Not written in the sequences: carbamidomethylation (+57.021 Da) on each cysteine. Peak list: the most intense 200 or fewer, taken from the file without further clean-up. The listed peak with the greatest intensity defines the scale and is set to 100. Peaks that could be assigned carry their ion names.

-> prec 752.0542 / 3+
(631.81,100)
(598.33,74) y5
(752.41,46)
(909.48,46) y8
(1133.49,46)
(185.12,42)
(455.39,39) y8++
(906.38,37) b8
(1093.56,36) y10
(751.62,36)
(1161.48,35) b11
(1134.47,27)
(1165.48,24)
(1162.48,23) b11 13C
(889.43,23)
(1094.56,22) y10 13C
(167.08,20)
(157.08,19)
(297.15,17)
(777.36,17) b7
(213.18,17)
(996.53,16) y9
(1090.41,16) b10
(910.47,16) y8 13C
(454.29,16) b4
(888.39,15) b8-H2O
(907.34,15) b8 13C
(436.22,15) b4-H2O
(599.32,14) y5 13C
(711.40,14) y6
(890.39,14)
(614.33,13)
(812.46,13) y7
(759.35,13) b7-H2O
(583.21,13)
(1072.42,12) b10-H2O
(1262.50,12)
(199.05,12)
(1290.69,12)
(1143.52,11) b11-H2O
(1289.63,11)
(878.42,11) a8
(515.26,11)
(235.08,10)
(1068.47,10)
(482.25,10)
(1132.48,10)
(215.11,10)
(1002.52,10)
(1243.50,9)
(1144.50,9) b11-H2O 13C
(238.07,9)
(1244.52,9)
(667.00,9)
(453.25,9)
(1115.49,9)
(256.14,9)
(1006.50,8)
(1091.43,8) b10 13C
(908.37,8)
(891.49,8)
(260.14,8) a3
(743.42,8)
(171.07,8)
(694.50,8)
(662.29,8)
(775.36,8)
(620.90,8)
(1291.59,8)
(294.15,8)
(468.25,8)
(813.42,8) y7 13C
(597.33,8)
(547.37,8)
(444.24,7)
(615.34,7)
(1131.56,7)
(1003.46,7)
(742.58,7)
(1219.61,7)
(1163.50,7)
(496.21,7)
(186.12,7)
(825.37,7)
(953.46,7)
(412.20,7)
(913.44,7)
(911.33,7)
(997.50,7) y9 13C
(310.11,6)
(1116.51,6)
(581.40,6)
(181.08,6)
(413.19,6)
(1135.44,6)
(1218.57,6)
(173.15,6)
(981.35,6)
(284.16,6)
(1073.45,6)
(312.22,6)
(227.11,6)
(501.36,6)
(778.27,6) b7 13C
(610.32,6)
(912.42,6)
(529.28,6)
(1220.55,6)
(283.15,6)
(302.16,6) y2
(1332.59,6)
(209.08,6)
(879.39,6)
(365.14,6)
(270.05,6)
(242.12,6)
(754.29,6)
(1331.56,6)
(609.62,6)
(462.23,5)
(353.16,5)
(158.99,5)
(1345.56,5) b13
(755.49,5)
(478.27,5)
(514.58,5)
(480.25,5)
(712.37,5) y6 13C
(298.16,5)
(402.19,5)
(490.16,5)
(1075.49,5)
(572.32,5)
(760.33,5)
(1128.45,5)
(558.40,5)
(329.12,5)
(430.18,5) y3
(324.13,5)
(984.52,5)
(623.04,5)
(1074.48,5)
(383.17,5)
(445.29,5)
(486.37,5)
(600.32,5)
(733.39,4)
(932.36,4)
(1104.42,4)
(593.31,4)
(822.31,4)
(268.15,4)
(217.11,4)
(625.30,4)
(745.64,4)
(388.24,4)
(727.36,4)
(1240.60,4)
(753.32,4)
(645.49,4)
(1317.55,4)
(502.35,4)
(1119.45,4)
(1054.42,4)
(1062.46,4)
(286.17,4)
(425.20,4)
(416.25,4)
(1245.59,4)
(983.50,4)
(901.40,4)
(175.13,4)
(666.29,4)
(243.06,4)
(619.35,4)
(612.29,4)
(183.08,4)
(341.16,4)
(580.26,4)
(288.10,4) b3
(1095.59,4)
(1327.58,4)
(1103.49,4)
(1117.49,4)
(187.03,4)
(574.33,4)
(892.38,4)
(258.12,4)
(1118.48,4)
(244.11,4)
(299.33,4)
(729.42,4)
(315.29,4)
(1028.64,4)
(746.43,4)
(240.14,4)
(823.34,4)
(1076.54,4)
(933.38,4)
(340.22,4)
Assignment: EASR[+10.0083]PPEEPSAPSPTLPAQFK[+8.0142]
How sure: 99%
Modified residues: a heavy SILAC label on R4 and a heavy SILAC label on K21
Molecular formula: C87[13C]12H154N20[15N]6O33
Monoisotopic mass: 2253.1396 Da
Mass error: +0.5 ppm
Bonds covered: 13 of 20
Protein: Negative elongation factor A (NELFA, Q9H3P2)
Taxon: Homo sapiens
Observed mass: 2253.141 Da
Order not shown by the fragments: E1-S3, P5-E7, P9-S10, P17-A18, F20-K21

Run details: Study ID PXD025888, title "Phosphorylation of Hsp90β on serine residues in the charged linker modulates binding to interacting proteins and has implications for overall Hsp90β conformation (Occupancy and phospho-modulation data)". organism=Homo sapiens. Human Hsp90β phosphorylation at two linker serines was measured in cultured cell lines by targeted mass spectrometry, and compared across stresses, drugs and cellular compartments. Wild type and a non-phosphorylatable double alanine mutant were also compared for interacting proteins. Instrument | Orbitrap Fusion. Fragment masses are of low resolution, good to about 0.5 m/z.